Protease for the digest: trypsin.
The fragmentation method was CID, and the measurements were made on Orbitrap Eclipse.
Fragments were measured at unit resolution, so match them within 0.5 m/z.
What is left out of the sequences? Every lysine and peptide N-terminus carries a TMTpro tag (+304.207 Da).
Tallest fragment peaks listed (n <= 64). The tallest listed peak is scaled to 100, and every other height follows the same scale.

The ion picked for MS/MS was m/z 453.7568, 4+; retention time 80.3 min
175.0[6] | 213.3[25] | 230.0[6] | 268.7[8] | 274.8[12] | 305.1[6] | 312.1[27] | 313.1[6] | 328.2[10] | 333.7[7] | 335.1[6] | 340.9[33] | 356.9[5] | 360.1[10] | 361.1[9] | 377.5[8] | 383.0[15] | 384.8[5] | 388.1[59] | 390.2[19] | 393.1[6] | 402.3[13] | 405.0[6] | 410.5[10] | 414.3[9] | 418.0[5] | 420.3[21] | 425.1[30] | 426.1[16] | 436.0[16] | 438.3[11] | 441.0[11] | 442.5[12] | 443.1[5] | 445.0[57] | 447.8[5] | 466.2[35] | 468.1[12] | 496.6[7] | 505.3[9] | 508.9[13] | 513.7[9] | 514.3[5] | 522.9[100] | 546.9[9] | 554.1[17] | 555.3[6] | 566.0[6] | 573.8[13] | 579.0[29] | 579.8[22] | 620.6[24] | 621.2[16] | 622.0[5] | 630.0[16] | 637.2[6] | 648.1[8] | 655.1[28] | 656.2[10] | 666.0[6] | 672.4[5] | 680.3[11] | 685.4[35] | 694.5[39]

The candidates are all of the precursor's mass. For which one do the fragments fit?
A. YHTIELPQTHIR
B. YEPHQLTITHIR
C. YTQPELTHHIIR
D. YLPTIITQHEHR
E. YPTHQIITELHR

YPTHQIITELHR, labeled E.

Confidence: 99%
Explained peaks: y(1) = 175.0 | y(2) = 312.1 | y(5)(2+) = 328.2 | y(6)(2+) = 384.8 | b(4)(2+) = 402.3 | y(3) = 425.1 | b(5)(2+) = 466.2 | b(1) = 468.1 | y(8)(2+) = 505.3 | b(6)(2+) = 522.9 | y(4) = 554.1 | y(4) isotope = 555.3 | y(9)(2+) = 573.8 | b(8)(2+) = 630.0 | y(5)-H2O = 637.2 | y(5) = 655.1 | y(5) isotope = 656.2 | b(9)-H2O(2+) = 685.4 | b(9)(2+) = 694.5